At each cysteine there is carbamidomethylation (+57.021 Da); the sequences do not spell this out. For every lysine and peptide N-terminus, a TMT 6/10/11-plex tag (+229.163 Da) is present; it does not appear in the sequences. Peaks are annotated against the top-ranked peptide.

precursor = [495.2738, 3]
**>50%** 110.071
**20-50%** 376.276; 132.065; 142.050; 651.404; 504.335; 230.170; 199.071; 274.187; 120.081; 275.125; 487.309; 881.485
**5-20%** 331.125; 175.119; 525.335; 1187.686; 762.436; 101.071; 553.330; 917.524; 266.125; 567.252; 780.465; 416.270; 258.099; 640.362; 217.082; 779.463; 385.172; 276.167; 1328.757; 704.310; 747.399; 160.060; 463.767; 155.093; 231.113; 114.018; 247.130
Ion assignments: y1 +R (175.119), y2 +V (274.187), y7 (747.399), b2 +VS (416.270), b3 +H (553.330), b4 +S (640.362), a3 (525.335), Imm-H (110.071), whole tag (230.170)
Candidates, best first:
1. VSHSPALSSDVR, near certain, 99%
Precursor mass error: +0.2 ppm
Share of listed intensity explained: 30%
Bond coverage: 6 of 11
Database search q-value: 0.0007
Protein: AT-rich interactive domain-containing protein 2 (ARID2, Q68CP9)
Protein positions: 1493-1504
Measured neutral mass: 1482.800 Da

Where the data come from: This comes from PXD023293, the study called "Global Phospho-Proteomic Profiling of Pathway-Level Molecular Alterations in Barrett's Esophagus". Species sampled: Homo sapiens. Proteolysis: trypsin. Instrument used: Q Exactive HF-X. These are deconvoluted peaks, so an ion of higher charge, the precursor included, can appear at its 1+ m/z.